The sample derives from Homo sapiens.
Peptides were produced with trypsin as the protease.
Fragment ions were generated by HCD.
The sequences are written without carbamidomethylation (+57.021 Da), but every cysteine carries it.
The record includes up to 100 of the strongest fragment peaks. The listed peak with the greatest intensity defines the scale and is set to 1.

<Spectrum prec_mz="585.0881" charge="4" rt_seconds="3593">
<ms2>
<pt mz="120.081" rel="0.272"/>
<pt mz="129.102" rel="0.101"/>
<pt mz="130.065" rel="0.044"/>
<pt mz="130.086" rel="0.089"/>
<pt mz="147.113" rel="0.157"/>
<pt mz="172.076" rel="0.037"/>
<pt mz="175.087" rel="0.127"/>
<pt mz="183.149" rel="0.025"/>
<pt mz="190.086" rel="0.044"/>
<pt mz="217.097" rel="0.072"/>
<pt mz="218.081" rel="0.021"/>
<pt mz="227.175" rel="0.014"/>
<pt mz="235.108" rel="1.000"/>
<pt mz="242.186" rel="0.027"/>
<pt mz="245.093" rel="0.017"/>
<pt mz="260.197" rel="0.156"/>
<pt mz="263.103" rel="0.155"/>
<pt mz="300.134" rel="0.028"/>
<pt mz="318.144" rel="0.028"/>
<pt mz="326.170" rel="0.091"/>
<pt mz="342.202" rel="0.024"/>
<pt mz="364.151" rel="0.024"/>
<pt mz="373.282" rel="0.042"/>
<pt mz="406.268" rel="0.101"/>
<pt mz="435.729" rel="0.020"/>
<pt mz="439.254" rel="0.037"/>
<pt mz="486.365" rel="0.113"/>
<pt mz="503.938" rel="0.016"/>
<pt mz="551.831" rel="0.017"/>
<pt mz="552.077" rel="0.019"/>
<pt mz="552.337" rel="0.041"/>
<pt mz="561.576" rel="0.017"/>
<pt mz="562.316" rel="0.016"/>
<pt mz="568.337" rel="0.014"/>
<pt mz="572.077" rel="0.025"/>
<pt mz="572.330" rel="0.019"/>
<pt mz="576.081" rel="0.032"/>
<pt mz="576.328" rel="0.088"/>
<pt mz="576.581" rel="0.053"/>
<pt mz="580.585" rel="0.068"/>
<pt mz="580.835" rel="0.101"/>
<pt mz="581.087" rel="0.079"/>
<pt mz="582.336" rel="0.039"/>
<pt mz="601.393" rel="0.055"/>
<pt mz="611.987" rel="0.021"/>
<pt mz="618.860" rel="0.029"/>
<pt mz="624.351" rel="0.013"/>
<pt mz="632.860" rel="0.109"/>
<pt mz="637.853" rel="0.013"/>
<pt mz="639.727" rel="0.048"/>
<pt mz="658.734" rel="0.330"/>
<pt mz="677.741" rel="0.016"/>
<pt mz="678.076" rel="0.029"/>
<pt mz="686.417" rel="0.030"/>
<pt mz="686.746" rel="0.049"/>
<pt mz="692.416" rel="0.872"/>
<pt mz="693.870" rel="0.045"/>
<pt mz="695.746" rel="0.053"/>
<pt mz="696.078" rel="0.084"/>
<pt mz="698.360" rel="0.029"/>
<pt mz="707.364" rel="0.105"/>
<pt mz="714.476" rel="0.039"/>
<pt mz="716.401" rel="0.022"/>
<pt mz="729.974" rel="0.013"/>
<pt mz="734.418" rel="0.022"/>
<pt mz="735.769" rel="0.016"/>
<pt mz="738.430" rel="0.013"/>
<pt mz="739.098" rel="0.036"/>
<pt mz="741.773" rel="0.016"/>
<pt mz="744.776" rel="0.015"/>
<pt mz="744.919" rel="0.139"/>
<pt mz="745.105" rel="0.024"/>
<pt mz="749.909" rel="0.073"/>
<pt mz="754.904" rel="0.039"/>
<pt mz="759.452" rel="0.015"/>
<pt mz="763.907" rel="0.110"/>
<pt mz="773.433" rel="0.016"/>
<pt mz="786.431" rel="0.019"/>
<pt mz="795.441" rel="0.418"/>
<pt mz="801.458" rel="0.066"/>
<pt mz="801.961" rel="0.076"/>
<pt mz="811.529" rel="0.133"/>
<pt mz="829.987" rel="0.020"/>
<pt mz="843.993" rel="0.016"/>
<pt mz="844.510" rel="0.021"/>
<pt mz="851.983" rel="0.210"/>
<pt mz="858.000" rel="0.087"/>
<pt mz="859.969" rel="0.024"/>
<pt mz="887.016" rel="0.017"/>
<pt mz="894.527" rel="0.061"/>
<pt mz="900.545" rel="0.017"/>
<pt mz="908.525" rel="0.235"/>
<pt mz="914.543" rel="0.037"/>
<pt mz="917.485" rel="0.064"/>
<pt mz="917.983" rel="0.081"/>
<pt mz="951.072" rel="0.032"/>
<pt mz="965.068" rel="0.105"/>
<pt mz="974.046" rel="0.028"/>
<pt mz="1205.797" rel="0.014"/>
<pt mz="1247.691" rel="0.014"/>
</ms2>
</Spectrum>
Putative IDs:
- DFTGGTGSRPRPALLPLDLLLK: 0.99
Chemical formula: C106H177N29O30; Matched intensity: 59%; Bond coverage: 13 of 21; Measured neutral mass: 2336.323 Da
Assigned peaks:
120.08,imm F
129.10,y1-H2O
130.09,y1-NH3
147.11,y1
227.18,internal LL
235.11,a2
242.19,y2-H2O
245.09,b2-H2O
260.20,y2
263.10,b2
326.17,internal PLD
342.20,internal LDL
364.15,b3
373.28,y3
406.27,y7^2
439.25,internal LPLD
486.37,y4
552.34,internal PLDLL
580.59,p-H2O^4
580.84,p-NH3^4
581.09,p-NH3^4 M+1
601.39,y5
639.73,y18^3
658.73,y19^3
692.42,y20^3
698.36,b14-H2O^2
707.36,b14^2
714.48,y6
729.97,y13^2
754.90,b15-H2O^2
763.91,b15^2
811.53,y7
859.97,b17-H2O^2
917.49,b18-H2O^2
917.98,b18-NH3^2
1205.80,y11